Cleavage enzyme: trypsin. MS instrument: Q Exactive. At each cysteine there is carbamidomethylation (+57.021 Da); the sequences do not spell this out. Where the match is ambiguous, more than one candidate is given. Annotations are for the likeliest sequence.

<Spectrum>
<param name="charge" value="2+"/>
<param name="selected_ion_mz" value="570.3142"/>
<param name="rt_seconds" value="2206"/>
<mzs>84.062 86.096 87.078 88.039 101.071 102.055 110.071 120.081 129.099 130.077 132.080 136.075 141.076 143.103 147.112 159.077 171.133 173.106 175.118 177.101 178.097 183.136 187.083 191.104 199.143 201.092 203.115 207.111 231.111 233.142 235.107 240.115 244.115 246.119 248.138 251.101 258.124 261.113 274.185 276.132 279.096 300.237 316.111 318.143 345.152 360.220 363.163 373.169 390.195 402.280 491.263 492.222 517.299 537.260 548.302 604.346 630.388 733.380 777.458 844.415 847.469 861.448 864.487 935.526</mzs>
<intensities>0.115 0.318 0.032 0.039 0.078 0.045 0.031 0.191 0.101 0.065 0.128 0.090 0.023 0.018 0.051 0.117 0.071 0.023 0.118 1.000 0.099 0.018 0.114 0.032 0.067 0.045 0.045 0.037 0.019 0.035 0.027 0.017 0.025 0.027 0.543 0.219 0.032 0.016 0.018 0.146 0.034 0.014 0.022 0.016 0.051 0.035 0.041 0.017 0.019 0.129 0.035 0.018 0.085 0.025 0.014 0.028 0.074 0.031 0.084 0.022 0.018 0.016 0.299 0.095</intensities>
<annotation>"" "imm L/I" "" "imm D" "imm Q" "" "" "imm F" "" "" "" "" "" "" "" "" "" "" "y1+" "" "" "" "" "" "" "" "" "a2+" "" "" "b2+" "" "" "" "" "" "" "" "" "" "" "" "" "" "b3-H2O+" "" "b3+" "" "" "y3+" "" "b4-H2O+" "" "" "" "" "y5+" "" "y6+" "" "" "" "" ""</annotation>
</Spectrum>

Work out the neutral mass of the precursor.
Neutral mass: 1138.614 Da; formula: (m/z − 1.00728) × 2.

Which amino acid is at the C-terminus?
R (arginine).

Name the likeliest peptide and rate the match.
FSQFIDVKR
Match confidence: 98%
Close rivals: nothing close

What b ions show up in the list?
b2 and b3.

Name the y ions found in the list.
y1, y3, y5 and y6.